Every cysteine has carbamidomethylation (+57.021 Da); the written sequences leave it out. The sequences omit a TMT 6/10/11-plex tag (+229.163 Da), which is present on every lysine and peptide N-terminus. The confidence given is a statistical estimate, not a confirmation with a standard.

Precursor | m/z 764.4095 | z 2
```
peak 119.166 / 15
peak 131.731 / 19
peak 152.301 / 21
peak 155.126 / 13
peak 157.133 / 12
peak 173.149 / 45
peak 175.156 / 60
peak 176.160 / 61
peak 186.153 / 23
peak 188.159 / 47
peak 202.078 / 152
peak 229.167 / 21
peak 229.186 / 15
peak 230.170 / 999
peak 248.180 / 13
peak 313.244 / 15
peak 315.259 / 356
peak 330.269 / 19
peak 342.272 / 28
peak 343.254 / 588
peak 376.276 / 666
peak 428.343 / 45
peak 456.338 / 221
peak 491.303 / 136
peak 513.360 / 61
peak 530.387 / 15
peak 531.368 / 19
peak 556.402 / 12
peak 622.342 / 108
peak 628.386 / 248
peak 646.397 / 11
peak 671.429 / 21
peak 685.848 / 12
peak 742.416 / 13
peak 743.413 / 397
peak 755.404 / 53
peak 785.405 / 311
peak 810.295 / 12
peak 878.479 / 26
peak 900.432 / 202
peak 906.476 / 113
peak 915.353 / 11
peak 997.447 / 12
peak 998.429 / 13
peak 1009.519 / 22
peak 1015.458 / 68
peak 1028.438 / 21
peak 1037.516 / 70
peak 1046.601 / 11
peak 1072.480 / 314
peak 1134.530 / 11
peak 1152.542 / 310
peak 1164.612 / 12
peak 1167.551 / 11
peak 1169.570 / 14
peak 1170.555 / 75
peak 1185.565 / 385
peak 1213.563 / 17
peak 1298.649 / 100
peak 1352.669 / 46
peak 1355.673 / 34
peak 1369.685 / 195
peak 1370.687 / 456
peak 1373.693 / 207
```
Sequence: IIGDDYMDK
Confidence: very high, 99%
Mods: only the fixed ones | Matched intensity: 75% | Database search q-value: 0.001 | From protein: Glycerol-3-phosphate cytidylyltransferase (EU348_09530, A0A411DM16) | Position in protein: 94-102 | Order not fixed by the main ion series: none
Ion assignments:
- 230.170: whole tag
- 315.259: a1
- 343.254: b1
- 376.276: y1
- 428.343: a2
- 456.338: b2
- 491.303: y2
- 513.360: b3
- 622.342: y3
- 628.386: b4
- 743.413: b5
- 755.404: parent-H2O 2+
- 785.405: y4
- 878.479: a6
- 900.432: y5
- 906.476: b6
- 997.447: y6-H2O
- 998.429: y6-NH3
- 1009.519: a7
- 1015.458: y6
- 1037.516: b7
- 1072.480: y7
- 1134.530: b8-H2O
- 1152.542: b8
- 1167.551: y8-H2O
- 1185.565: y8

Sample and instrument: The sample was sourced from Chryseobacterium sp. P567. Cleaved with trypsin. Instrument = Orbitrap Exploris 480; fragmentation = HCD.